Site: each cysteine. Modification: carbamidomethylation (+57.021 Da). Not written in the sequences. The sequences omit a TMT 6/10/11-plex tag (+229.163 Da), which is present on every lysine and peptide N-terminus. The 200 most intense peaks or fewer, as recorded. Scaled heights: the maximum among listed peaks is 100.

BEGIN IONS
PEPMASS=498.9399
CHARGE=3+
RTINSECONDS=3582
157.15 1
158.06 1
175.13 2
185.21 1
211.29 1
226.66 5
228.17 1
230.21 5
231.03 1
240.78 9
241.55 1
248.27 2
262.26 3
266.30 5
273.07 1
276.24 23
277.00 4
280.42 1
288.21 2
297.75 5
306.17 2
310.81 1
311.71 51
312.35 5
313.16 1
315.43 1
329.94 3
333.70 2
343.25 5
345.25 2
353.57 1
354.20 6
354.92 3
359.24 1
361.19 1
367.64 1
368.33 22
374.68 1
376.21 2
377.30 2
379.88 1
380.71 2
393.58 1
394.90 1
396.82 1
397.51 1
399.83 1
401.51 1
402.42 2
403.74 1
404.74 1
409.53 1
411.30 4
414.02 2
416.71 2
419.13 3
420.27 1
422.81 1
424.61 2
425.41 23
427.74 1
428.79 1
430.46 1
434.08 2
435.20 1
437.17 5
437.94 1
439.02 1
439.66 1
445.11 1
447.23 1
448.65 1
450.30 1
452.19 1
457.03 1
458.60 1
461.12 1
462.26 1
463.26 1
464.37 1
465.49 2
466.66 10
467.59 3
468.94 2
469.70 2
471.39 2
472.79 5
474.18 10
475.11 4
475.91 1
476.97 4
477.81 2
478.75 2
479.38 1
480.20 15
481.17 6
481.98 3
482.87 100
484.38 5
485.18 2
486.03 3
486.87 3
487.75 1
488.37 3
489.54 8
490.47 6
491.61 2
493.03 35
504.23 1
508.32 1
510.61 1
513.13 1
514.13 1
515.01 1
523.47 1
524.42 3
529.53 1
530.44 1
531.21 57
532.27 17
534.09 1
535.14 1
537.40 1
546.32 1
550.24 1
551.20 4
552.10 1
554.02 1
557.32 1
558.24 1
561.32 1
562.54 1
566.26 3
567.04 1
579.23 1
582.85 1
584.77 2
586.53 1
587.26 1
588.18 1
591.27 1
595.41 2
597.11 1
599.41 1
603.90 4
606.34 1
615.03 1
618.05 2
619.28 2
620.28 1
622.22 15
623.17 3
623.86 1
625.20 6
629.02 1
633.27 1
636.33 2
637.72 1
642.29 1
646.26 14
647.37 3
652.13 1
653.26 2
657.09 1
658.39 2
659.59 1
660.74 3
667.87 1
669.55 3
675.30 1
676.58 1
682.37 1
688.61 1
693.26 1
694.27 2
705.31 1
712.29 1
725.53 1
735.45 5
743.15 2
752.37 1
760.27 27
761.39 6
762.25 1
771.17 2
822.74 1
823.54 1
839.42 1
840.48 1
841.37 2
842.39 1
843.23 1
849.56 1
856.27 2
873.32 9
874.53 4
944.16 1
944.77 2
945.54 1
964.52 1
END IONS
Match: LHAALNDPQMR (prob. 99%)
Modifications: only the fixed ones
Calculated monoisotopic mass: 1493.7976 Da
Mass error: +0.2 ppm
Cleavages seen: 9 of 10
Taxon: Paratrimastix pyriformis
Order not shown by the fragments: P8-Q9
Interpreted peaks:
| m/z | ion |
|---|---|
| 175.13 | y1 |
| 531.21 | y4 |
| 646.26 | y5 |
| 760.27 | y6 |
| 380.71 | y6++ |
| 873.32 | y7 |
| 437.17 | y7++ |
| 472.79 | y8++ |
| 343.25 | b1 |
| 480.20 | b2 |
| 240.78 | b2++ |
| 551.20 | b3 |
| 276.24 | b3++ |
| 622.22 | b4 |
| 311.71 | b4++ |
| 735.45 | b5 |
| 368.33 | b5++ |
| 425.41 | b6++ |
| 482.87 | b7++ |
| 595.41 | b9++ |
| 660.74 | b10++ |
| 474.18 | b7-NH3++ or b7-H2O++ |
| 493.03 | parent-H2O+++ |
| 481.17 | b2 iso1 |
| 532.27 | y4 iso1 |
| 552.10 | b3 iso1 |
| 623.17 | b4 iso1 |
| 647.37 | y5 iso1 |
| 761.39 | y6 iso1 |

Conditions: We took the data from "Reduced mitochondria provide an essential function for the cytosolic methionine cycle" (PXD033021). This one is from Paratrimastix pyriformis. Experimental condition: material: cells; tmt channels: differential centrifugation subcellular fractions (LOPIT). Proteins were digested with trypsin. Data were collected with CID fragmentation on Orbitrap Fusion. Fragments were measured at unit resolution, so match them within 0.5 m/z.